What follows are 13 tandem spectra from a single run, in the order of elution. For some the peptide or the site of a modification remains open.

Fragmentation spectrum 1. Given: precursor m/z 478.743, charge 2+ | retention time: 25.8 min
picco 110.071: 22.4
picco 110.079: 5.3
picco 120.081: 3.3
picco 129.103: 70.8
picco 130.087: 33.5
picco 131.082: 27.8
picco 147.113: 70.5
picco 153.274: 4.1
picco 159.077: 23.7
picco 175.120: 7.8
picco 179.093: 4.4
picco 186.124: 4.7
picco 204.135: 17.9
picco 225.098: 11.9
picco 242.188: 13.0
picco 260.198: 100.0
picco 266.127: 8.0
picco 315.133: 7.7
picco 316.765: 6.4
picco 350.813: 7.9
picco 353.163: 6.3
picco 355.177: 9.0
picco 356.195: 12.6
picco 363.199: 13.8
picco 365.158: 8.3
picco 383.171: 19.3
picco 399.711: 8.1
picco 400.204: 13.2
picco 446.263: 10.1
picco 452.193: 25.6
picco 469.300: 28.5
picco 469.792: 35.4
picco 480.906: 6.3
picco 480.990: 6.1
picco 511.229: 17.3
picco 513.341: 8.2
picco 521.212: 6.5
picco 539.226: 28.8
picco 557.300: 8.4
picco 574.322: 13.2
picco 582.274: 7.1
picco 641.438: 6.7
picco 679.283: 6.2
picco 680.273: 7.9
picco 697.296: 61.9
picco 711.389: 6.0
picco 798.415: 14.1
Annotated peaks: 147.113 = y1 +K; 260.198 = y2 +I; 446.263 = y4 +AD; 574.322 = y5 +Q; 711.389 = y6 +H; 356.195 = y6(2+); 798.415 = y7 +S; 399.711 = y7(2+); 159.077 = b2 +SA; 383.171 = b4 +SH; 511.229 = b5 +Q; 697.296 = b7 +AD; 129.103 = y1-H2O; 130.087 = y1-NH3; 242.188 = y2-H2O; 557.300 = y5-NH3; 365.158 = b4-H2O; 679.283 = b7-H2O; 680.273 = b7-NH3; 131.082 = a2; 355.177 = a4; 225.098 = int SH; 266.127 = int HQ; 315.133 = int QAD; 452.193 = int HQAD; 110.071 = Imm-H
Possible peptides:
  SASHQADIK | firm

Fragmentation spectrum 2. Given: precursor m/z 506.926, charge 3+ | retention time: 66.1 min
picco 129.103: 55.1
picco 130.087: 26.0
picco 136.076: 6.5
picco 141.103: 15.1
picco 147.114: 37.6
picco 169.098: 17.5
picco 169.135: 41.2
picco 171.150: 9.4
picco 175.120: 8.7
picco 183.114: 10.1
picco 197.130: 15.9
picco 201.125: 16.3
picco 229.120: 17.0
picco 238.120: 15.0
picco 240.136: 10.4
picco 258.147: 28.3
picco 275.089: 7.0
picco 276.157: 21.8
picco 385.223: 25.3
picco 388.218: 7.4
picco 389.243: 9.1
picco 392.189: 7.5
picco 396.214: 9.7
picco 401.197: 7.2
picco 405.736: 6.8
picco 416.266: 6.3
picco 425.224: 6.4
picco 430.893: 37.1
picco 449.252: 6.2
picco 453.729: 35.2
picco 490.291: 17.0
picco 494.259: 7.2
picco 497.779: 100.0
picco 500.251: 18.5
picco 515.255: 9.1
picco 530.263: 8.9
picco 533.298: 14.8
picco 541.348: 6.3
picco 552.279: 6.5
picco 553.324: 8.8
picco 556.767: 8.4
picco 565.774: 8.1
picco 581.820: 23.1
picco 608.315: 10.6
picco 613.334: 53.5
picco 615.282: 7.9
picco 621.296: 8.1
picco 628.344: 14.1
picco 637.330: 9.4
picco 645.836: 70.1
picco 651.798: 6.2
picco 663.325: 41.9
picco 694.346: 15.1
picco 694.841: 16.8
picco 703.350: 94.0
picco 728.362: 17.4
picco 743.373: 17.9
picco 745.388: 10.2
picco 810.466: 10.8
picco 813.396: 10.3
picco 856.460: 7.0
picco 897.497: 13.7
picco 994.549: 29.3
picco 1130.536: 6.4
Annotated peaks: none made
Possible peptides: unassigned

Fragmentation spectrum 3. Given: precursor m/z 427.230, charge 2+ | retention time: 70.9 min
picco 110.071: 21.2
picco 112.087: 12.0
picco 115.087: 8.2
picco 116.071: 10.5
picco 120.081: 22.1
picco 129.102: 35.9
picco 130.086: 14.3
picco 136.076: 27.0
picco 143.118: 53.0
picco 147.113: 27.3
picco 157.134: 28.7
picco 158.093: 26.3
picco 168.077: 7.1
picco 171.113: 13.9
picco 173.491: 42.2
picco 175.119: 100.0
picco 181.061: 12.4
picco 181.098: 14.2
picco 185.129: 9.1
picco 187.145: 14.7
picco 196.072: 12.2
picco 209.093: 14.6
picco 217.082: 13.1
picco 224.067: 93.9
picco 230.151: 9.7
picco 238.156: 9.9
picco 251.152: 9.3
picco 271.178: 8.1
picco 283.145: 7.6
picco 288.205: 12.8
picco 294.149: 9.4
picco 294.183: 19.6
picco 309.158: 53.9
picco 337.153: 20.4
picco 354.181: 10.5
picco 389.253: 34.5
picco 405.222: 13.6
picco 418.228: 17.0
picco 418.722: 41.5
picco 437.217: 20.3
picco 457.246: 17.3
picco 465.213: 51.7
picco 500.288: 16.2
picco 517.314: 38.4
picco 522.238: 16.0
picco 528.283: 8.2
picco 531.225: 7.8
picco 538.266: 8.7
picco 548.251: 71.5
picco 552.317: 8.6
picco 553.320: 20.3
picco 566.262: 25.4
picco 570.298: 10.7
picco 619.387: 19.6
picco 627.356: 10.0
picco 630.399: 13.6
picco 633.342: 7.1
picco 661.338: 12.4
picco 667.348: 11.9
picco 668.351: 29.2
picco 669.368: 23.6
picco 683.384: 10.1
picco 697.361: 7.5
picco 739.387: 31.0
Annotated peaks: 175.119 = y1 +R; 288.205 = y2 +L; 389.253 = y3 +T; 465.213 = b4; 566.262 = b5 +T; 158.093 = y1-NH3; 271.178 = y2-NH3; 500.288 = y4-H2O; 181.098 = b2-H2O; 548.251 = b5-H2O; 661.338 = b6-H2O; 171.113 = a2; 437.217 = a4; 538.266 = a5; 418.228 = p-H2O(2+); 418.722 = p-NH3(2+); 110.071 = Imm-H; 112.087 = Imm-R-NH3
Possible peptides:
  [Formyl]-LGHETLR | tentative

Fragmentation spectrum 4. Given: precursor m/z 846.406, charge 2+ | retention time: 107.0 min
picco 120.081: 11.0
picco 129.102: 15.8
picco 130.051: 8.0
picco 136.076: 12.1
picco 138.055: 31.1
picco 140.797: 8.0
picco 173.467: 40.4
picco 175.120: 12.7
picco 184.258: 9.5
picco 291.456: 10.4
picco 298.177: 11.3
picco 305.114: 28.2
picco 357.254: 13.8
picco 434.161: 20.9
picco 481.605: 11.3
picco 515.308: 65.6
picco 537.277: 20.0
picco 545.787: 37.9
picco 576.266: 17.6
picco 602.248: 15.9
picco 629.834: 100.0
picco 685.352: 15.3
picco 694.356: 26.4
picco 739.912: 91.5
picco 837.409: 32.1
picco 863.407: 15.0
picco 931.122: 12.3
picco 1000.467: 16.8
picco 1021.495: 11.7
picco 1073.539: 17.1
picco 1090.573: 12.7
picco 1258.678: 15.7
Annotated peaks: 175.120 = y1 +R; 515.308 = y4 +SRP; 1090.573 = y9; 545.787 = y9(2+); 1258.678 = y11 +PA; 629.834 = y11(2+); 694.356 = y12(2+) +E; 305.114 = b2 +[Formyl]-FE; 434.161 = b3 +E; 602.248 = b5 +PA; 863.407 = y7-NH3; 1073.539 = y9-NH3; 537.277 = y9-NH3(2+); 685.352 = y12-H2O(2+); 837.409 = p-H2O(2+); 298.177 = int PLS; 576.266 = int PLSYD; 120.081 = Imm-F; 136.076 = Imm-Y
Possible peptides:
  [Formyl]-FEEPAPLSYDSRPR | speculative

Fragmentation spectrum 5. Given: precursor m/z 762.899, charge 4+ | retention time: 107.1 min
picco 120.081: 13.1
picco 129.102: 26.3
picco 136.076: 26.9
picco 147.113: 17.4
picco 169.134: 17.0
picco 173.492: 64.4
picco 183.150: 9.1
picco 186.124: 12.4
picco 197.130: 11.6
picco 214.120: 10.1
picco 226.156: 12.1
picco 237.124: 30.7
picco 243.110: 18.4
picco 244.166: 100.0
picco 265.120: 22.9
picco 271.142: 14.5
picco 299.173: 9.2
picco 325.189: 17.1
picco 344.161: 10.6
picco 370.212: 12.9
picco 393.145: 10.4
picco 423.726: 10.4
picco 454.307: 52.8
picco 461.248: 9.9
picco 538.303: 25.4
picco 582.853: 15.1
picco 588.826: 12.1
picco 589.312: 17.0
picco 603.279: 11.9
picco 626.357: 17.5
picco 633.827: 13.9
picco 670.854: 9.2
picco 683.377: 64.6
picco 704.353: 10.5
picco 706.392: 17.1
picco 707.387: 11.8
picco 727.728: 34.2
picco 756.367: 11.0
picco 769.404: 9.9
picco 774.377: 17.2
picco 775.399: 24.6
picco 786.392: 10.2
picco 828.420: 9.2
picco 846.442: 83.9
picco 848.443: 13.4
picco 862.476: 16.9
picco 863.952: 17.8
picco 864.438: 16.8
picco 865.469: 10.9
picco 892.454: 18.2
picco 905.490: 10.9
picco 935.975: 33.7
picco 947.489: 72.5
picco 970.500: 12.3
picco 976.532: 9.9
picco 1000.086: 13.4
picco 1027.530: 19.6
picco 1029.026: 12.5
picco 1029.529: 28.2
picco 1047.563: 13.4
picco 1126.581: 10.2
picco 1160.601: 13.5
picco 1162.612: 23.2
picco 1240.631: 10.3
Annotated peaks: 147.113 = y1 +K; 244.166 = y2 +P; 461.248 = y8(2+); 863.952 = y16(2+); 892.454 = y17(2+) +G; 935.975 = y18(2+) +S; 1029.026 = y20(2+) +SV; 1162.612 = y23(2+) +PGL; 775.399 = y23(3+); 243.110 = b3 +GGQ; 129.102 = y1-H2O; 226.156 = y2-H2O; 1047.563 = y10-H2O; 707.387 = b8-H2O; 1027.530 = b22-NH3(2+); 299.173 = int GQI; 370.212 = int GLQA; 120.081 = Imm-F; 1029.529 = y20(2+) isotope
Possible peptides:
  GGQIGLQAPGLSVSGPQGHLESGSGK[Carboxymethyl]VTFPK | speculative

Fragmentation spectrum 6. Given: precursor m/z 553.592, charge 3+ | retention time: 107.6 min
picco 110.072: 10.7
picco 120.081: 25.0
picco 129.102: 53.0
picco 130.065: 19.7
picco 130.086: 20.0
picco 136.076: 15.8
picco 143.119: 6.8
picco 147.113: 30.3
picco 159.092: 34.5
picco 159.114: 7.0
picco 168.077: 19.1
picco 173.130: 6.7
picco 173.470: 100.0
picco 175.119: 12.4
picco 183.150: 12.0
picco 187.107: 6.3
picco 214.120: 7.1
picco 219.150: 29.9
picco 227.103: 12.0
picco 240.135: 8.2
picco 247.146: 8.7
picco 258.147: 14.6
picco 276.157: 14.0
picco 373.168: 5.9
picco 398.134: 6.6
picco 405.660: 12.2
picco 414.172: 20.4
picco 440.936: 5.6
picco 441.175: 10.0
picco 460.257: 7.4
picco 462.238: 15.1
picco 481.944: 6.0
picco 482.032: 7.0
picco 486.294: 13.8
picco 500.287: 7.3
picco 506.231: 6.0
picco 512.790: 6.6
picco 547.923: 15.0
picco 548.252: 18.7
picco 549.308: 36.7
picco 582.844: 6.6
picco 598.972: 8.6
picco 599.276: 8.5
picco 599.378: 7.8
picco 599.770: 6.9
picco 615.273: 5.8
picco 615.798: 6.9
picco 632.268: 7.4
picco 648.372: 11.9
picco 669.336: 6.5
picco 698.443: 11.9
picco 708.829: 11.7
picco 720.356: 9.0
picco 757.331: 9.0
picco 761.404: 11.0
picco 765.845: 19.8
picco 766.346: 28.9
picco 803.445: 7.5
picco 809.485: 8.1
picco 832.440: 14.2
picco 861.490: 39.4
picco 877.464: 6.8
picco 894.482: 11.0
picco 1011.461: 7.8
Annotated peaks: none made
Possible peptides: no peptide assigned

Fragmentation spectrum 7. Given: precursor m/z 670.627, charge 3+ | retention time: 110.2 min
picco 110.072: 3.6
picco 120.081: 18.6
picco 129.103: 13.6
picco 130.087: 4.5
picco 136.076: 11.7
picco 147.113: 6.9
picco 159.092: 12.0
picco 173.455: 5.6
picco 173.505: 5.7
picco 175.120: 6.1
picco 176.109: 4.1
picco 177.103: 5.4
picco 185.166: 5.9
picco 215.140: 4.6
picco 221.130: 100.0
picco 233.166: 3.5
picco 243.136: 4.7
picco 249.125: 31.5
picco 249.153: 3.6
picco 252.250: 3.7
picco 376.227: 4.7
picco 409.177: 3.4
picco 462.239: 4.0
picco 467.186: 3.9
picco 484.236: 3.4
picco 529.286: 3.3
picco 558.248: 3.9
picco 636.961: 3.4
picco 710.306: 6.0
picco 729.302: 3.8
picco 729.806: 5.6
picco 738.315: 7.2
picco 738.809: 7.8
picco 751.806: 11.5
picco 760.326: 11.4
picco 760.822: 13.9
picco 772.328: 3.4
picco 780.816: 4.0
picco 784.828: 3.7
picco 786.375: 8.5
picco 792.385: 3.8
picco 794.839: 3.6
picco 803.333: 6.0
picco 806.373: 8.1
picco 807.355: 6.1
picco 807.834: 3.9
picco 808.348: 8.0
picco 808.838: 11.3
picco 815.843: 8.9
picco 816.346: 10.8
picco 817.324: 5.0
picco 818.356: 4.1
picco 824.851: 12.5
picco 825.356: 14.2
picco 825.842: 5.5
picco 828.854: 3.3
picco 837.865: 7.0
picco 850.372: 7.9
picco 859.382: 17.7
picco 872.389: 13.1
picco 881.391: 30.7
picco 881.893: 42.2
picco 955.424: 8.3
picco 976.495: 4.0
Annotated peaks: 147.113 = y1 +K; 462.239 = y3 +WE; 806.373 = y6 +TNE; 976.495 = y8 +AV; 760.326 = y13(2+); 824.851 = y14(2+) +E; 881.391 = y15(2+) +L; 249.125 = b2 +TF; 129.103 = y1-H2O; 130.087 = y1-NH3; 751.806 = y13-NH3(2+); 815.843 = y14-H2O(2+); 816.346 = y14-NH3(2+); 872.389 = y15-H2O(2+); 221.130 = a2; 215.140 = int LE-CO; 243.136 = int LE; 120.081 = Imm-F; 159.092 = Imm-W; 760.822 = y13(2+) isotope; 825.356 = y14(2+) isotope; 881.893 = y15(2+) isotope
Possible peptides:
  TFLETSTDTAVTNEWEK and a calcium ion in place of two protons (+37.947 Da), position not fixed by the fragments | tentative

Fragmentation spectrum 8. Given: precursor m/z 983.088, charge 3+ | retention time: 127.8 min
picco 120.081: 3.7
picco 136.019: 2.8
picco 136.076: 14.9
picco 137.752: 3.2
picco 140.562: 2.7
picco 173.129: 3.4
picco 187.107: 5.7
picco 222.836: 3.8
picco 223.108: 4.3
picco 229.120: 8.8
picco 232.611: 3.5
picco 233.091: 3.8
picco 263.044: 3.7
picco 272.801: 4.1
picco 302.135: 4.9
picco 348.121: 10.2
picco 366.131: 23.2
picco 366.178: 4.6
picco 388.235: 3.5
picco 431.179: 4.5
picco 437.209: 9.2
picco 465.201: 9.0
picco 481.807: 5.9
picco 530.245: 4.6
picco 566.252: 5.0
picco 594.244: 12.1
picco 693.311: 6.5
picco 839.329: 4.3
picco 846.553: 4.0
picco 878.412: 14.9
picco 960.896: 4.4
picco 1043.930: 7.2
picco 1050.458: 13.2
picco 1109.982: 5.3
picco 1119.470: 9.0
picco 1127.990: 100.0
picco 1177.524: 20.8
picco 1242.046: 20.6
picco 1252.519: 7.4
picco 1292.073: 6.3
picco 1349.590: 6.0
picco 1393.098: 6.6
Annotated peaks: 878.412 = y8; 1050.458 = y10 +GD; 1043.930 = y20(2+); 1127.990 = y22(2+) +PA; 1177.524 = y23(2+) +V; 1242.046 = y24(2+) +E; 366.131 = b3 +YSD; 465.201 = b4 +V; 594.244 = b5 +E; 693.311 = b6 +V; 1119.470 = y22-NH3(2+); 233.091 = b2-H2O; 348.121 = b3-H2O; 223.108 = a2; 437.209 = a4; 566.252 = a5; 187.107 = int SV; 229.120 = int VE; 302.135 = int SDV; 431.179 = int SDVE; 120.081 = Imm-F; 136.076 = Imm-Y
Possible peptides:
  YSDVEVPASVTGYSFASDGDSGTC[Carboxymethyl]SPLR with a sodium ion in place of a proton (+21.982 Da) (unlocalised) | tentative

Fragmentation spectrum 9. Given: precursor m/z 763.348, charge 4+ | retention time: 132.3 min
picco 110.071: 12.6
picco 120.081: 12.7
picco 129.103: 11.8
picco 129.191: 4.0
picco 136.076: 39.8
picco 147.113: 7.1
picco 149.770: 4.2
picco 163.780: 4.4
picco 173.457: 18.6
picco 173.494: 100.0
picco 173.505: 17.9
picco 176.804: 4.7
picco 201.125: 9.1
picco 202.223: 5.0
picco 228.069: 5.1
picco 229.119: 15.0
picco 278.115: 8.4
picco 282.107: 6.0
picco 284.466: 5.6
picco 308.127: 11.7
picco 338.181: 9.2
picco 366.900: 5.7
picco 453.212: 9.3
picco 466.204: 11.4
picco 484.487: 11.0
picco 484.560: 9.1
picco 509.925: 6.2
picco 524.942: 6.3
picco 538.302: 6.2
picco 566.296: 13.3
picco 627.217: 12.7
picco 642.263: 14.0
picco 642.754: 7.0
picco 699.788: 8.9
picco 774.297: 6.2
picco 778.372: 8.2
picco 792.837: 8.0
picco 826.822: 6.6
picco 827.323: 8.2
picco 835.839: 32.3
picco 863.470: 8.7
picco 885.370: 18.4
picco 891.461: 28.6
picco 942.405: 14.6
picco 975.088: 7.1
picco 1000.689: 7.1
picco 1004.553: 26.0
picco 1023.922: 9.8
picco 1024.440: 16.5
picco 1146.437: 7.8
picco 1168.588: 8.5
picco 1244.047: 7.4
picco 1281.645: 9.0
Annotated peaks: 147.113 = y1 +K; 308.127 = y2 +C[Carboxymethyl]; 466.204 = y4 +SA; 627.217 = y5 +C[Carboxymethyl]; 1146.437 = y10; 642.263 = y11(2+) +H; 835.839 = y14(2+) +SWN; 885.370 = y15(2+) +V; 942.405 = y16(2+) +N; 1023.922 = y17(2+) +Y; 229.119 = b2 +LD; 566.296 = b5 +SLH; 778.372 = b7 +PD; 891.461 = b8 +L; 1004.553 = b9 +I; 1281.645 = b11 +YN; 129.103 = y1-H2O; 826.822 = y14-H2O(2+); 827.323 = y14-NH3(2+); 201.125 = a2; 538.302 = a5; 863.470 = a8; 278.115 = int YN; 338.181 = int SLH; 453.212 = int DSLH; 110.071 = Imm-H; 120.081 = Imm-F; 136.076 = Imm-Y
Possible peptides:
  LDSLHPDLIYNVSWNHN[Deamidated]GSLFC[Carboxymethyl]SAC[Carboxymethyl]K | good

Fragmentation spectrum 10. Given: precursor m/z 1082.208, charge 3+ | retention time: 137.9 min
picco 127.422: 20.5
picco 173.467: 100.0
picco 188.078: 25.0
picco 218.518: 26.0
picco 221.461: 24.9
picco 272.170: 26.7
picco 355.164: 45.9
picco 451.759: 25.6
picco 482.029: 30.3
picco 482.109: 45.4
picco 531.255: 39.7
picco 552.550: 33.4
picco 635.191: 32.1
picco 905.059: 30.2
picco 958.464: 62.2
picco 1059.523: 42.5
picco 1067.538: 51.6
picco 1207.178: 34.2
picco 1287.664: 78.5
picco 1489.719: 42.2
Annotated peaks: 272.170 = y2 +PR; 958.464 = y8; 1059.523 = y9 +T; 1489.719 = y13; 531.255 = b9(2+); 1287.664 = b11 +LI; 355.164 = int PEQ
Possible peptides:
  MQHLNPDPQLIPEQITTDITPEC[Carboxymethyl]LVSPR as its M+1 isotope | tentative

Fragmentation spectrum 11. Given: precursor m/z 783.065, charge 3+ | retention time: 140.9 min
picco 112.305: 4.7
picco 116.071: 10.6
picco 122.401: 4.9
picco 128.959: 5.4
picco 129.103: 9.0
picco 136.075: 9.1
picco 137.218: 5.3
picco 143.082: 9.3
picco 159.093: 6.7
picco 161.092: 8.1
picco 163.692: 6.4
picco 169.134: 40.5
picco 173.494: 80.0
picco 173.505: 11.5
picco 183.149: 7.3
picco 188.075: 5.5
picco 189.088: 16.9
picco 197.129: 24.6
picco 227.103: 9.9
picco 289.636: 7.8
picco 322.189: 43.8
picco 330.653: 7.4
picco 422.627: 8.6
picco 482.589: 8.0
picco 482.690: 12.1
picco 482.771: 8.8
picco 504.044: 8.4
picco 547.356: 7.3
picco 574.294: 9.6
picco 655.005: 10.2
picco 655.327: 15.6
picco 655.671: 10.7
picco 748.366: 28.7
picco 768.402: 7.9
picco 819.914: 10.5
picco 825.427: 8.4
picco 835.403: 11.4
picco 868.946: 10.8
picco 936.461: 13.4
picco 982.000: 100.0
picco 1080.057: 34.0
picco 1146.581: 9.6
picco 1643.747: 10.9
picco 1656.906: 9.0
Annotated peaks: 322.189 = y2 +FR; 748.366 = y6; 835.403 = y7 +S; 1146.581 = y10 +PLT; 868.946 = y15(2+); 982.000 = y17(2+) +PE; 1080.057 = y19(2+) +PV; 189.088 = b2 +ST; 161.092 = a2
Possible peptides:
  STPVPEVVQELPLTSPVDDFR with a sodium ion in place of a proton (+21.982 Da) (unlocalised) | tentative

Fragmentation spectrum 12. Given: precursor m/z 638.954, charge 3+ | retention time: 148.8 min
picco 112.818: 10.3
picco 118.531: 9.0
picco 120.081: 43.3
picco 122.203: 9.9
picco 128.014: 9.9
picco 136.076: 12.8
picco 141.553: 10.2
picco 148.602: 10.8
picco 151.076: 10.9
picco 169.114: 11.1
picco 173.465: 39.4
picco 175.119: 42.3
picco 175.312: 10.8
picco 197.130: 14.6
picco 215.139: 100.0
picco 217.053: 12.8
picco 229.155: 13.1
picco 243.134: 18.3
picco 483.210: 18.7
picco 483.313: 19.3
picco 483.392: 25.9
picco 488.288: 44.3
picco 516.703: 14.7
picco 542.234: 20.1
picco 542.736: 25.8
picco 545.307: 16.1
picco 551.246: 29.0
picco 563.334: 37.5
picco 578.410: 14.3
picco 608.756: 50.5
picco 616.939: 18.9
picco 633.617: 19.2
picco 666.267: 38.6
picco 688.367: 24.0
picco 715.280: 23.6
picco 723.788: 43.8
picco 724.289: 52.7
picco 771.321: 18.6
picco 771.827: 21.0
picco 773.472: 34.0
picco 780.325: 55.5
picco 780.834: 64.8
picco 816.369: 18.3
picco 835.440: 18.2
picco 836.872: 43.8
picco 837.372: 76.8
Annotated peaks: 175.119 = y1 +R; 563.334 = y4 +QIF; 773.472 = y6 +PL; 551.246 = y8(2+) +E[Cation:Ca]C[Carboxymethyl]; 608.756 = y9(2+) +D; 666.267 = y10(2+) +D; 723.788 = y11(2+) +D; 780.325 = y12(2+) +L; 836.872 = y13(2+) +I; 243.134 = b2 +EI; 542.234 = y8-H2O(2+); 542.736 = y8-NH3(2+); 715.280 = y11-NH3(2+); 771.321 = y12-H2O(2+); 771.827 = y12-NH3(2+); 215.139 = a2; 120.081 = Imm-F; 724.289 = y11(2+) isotope; 780.834 = y12(2+) isotope; 837.372 = y13(2+) isotope
Possible peptides:
  EIILDDDEC[Carboxymethyl]PLQIFR + a calcium ion in place of two protons (+37.947 Da) (site open) | good

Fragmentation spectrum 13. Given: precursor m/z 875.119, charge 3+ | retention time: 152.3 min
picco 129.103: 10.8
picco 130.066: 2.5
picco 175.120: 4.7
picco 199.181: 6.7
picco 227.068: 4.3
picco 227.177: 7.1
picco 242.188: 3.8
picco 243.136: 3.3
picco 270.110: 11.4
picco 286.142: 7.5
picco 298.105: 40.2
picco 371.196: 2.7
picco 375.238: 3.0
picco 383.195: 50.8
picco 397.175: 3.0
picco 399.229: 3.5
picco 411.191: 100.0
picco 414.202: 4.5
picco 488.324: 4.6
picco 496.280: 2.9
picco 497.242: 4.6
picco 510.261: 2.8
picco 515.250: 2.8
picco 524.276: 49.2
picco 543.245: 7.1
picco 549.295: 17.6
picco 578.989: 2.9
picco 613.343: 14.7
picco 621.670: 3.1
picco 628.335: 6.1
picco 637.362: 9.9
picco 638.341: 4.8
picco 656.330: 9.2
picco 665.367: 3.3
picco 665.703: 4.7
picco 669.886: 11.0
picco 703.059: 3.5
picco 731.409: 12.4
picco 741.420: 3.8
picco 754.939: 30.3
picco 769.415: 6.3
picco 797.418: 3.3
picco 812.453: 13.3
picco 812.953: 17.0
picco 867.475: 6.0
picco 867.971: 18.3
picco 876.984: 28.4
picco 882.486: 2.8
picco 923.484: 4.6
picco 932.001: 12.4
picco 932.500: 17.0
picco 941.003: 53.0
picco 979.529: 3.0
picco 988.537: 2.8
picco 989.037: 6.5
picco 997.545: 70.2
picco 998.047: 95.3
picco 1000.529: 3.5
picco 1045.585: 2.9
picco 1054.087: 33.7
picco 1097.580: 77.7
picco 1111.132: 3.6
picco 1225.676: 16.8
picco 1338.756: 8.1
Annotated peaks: none made
Possible peptides: no confident match

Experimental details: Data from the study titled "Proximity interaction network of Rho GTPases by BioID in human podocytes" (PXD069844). The biological source of the sample is Homo sapiens. The sample: material: immortalized podocytes, streptavidin pulldown; treatment: BioID bait Rac1; genotype: wild type. Cleavage enzyme: trypsin. Instrument for these spectra: Orbitrap Fusion.